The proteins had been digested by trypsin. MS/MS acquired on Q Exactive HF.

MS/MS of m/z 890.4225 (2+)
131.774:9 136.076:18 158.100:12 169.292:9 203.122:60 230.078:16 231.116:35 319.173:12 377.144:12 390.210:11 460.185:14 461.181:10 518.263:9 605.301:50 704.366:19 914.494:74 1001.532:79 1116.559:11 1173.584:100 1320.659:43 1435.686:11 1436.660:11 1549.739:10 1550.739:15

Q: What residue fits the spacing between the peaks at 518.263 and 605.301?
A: That is a gap of 87.038, so it matches serine (S) (residue mass 87.032).

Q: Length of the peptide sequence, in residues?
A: Its length is 17 residues.

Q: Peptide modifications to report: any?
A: The answer is no.

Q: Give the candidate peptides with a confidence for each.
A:
1) MVNDFGDSPIVSQAGSR | 99%

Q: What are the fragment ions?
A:
1173.584: y12
1001.532: y10
914.494: y9
203.122: a2
605.301: y6
1320.659: y13
231.116: b2
704.366: y7
230.078: internal-ND
1550.739: y15 iso1
460.185: b4
377.144: internal-NDF
319.173: y3
1116.559: y11
1435.686: y14
390.210: y4
1549.739: y15
518.263: y5

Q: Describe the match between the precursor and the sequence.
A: The computed m/z is 890.4202; the error is therefore +2.6 ppm.

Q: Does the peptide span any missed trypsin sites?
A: Zero.